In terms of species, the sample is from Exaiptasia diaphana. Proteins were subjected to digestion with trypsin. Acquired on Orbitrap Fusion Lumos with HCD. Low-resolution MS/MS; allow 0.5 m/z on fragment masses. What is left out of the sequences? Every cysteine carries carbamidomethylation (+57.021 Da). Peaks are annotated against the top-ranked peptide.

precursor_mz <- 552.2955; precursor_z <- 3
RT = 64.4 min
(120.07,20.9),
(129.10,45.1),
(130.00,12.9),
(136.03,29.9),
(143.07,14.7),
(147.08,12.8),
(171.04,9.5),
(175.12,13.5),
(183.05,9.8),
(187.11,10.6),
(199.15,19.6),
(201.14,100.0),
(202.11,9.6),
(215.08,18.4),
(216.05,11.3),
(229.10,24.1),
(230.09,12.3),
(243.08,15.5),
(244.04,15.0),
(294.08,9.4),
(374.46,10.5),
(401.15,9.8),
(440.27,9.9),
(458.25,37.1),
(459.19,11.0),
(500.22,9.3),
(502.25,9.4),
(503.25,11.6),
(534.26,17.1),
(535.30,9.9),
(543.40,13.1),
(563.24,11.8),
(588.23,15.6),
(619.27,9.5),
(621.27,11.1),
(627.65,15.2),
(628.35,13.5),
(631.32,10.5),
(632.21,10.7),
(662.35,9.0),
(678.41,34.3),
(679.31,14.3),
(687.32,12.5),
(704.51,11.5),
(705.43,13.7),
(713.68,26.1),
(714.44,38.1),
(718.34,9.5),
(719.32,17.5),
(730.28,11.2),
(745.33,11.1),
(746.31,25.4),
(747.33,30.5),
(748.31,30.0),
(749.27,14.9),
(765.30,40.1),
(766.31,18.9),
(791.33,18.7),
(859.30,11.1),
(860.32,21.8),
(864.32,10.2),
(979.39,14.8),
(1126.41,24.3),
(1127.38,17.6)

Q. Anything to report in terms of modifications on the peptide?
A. No.

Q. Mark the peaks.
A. 120.07: immonium F, 129.10: y1-H2O, 136.03: immonium Y, 147.08: y1, 201.14: a2, 229.10: b2, 243.08: y2-NH3, 401.15: b4, 440.27: y4-H2O, 458.25: y4, 459.19: y4 iso1, 621.27: y5, 678.41: y6 or y12^2, 765.30: y7, 766.31: y7 iso1, 791.33: b7, 979.39: y9

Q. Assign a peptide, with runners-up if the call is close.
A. DLATKFDVSGYPTIK 0.99

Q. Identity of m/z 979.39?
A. The ion y9 accounts for m/z 979.39: the last 9 residues (DVSGYPTIK), charge 1+.

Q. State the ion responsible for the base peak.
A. The ion observed at m/z 201.14 is a2. It represents the first 2 residues (DL), charge 1+, minus CO.